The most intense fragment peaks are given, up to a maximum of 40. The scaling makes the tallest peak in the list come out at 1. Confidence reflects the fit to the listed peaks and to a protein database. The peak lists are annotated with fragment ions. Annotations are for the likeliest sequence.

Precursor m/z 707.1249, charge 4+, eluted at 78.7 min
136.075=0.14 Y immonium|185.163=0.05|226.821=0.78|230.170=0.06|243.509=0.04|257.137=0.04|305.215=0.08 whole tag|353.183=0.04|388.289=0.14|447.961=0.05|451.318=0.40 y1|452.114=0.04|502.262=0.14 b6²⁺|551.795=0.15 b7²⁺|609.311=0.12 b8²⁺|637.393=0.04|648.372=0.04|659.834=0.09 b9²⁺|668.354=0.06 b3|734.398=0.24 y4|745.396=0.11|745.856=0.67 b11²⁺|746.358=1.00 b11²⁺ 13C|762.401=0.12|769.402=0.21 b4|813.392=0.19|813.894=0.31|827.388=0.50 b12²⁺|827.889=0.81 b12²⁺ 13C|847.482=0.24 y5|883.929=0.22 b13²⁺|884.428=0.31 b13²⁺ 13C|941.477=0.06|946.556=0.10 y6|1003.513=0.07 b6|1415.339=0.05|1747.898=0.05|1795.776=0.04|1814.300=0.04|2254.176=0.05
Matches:
  [TMTpro]-AEYTPHVDTGDYIIVLN[Ammonia-loss]ADK[TMTpro] - 75%

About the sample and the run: Proteins were cut into peptides with trypsin. MS/MS acquired on Orbitrap Fusion Lumos.